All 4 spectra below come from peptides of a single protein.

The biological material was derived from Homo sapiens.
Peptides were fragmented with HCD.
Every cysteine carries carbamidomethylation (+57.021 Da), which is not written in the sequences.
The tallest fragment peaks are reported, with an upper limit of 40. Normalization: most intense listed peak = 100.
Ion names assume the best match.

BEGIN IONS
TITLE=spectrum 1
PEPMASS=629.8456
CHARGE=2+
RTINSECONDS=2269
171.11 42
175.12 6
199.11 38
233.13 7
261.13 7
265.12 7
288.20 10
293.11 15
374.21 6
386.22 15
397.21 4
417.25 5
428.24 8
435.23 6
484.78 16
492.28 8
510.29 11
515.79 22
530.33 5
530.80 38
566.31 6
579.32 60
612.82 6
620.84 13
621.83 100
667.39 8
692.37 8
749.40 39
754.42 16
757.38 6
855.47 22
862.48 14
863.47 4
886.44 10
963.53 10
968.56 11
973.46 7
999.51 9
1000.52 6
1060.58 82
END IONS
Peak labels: 175.12: y1 +R, 435.23: y3 +PY, 692.37: y6 +GSL, 749.40: y7 +G, 862.48: y8 +I, 963.53: y9 +T, 1060.58: y10 +P, 530.80: y10(2+), 579.32: y11(2+) +P, 199.11: b2 +TP, 397.21: b4 +PT, 510.29: b5 +I, 492.28: b5-18, 171.11: a2, 620.84: p-18(2+), 374.21: int. LPY
Proposed peptides:
1) TPPTIGGSLPYR (almost certain, 99%)
Likely also present: EYLTSHLEIR (2+, m/z 630.84): 288.20: y2, 293.11: b2, 417.25: y3, 530.33: y4, 667.39: y5, 754.42: y6, 855.47: y7, 968.56: y8, 973.46: b8

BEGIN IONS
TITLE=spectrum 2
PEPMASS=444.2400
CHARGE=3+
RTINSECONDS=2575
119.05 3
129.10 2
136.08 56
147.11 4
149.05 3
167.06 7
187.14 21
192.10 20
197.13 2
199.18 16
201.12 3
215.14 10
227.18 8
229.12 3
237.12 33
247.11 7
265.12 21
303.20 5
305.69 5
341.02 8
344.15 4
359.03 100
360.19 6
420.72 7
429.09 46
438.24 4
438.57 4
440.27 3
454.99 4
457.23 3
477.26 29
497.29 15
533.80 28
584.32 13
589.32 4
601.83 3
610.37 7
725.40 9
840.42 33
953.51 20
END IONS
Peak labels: 147.11: y1 +K, 303.20: y3 +GV, 440.27: y4 +H, 497.29: y5 +G, 610.37: y6 +I, 305.69: y6(2+), 725.40: y7 +D, 840.42: y8 +D, 420.72: y8(2+), 953.51: y9 +L, 477.26: y9(2+), 533.80: y10(2+) +I, 584.32: y11(2+) +T, 265.12: b2 +YT, 129.10: y1-18, 247.11: b2-18, 360.19: b3-18, 237.12: a2, 438.24: p-18(3+), 438.57: p-17(3+), 187.14: int. TI-28, 197.13: int. TI-18, 199.18: int. IL-28, 201.12: int. LD-28, 215.14: int. TI, 227.18: int. IL, 229.12: int. LD, 344.15: int. LDD, 457.23: int. ILDD, 136.08: imm. Y
Proposed peptides:
1) YTILDDIGHGVK (almost certain, 99%)

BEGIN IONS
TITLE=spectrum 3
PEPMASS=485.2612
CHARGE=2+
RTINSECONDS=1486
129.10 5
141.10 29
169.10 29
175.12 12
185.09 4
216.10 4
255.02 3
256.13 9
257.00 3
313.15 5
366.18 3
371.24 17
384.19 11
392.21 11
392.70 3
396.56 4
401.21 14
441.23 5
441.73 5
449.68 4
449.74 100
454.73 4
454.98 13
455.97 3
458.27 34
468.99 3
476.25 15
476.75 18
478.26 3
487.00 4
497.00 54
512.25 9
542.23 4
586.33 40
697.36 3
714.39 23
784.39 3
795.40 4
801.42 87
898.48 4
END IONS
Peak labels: 175.12: y1 +R, 371.24: y3 +PV, 458.27: y4 +S, 586.33: y5 +Q, 714.39: y6 +Q, 801.42: y7 +S, 401.21: y7(2+), 898.48: y8 +P, 449.74: y8(2+), 169.10: b2 +AP, 256.13: b3 +S, 384.19: b4 +Q, 512.25: b5 +Q, 795.40: b8 +SPV, 697.36: y6-17, 784.39: y7-17, 392.21: y7-18(2+), 392.70: y7-17(2+), 441.23: y8-17(2+), 366.18: b4-18, 141.10: a2, 476.25: p-18(2+), 476.75: p-17(2+), 185.09: int. PS, 216.10: int. SQ, 313.15: int. PSQ, 441.73: y8-17(2+) iso1
Proposed peptides:
1) APSQQSPVR (almost certain, 99%)

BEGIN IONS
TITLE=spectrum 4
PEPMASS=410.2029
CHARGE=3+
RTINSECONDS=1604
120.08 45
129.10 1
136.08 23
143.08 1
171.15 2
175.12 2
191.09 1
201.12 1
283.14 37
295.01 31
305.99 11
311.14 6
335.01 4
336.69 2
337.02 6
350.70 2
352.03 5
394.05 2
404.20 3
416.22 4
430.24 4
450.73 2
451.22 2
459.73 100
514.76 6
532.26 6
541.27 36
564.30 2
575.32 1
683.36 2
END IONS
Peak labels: 175.12: y1 +R, 430.24: y4 +PAS, 350.70: y6(2+) +NR, 416.22: y7(2+) +M, 459.73: y8(2+) +S, 541.27: y9(2+) +Y, 311.14: b2 +FY, 683.36: y6-17, 450.73: y8-18(2+), 451.22: y8-17(2+), 532.26: y9-18(2+), 283.14: a2, 404.20: p-18(3+), 120.08: imm. F, 136.08: imm. Y
Proposed peptides:
1) FYSMNRPASR (almost certain, 99%)

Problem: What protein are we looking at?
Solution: Abl interactor 2 (ABI2, Q9NYB9).

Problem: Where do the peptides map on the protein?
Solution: YTILDDIGHGVK (143-154), APSQQSPVR (222-230), FYSMNRPASR (350-359), TPPTIGGSLPYR (361-372).

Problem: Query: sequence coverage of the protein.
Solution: Covered: 43 of 513 residues = 8%.